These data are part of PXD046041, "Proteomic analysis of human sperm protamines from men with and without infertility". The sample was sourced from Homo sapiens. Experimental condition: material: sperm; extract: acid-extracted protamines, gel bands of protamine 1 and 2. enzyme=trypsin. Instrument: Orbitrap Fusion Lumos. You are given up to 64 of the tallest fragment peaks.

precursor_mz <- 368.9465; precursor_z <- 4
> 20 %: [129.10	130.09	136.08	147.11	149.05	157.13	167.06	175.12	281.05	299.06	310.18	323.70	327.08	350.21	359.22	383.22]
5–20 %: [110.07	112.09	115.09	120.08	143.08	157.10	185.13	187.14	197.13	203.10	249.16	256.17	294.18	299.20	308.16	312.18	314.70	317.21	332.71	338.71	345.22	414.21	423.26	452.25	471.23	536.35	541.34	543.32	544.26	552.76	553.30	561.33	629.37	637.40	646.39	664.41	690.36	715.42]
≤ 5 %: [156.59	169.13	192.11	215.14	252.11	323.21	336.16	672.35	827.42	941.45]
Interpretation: LAALYNHHTGTFK
Confidence in the match: 0.99
Mods: none
Formula: C68H101N19O18
Share of listed intensity explained: 30%
Bond coverage: 10 of 12
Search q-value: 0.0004
Fragment matches:
136.08  imm. Y
130.09  y1-NH3
129.10  y1-H2O
157.13  a2
147.11  y1
110.07  imm. H
120.08  imm. F
690.36  y6
185.13  b2
553.30  y5
552.76  y9++
294.18  y2
544.26  y9-NH3++
414.21  y7++
256.17  b3
471.23  y8++
452.25  y4
941.45  y8
827.42  y7
672.35  y6-H2O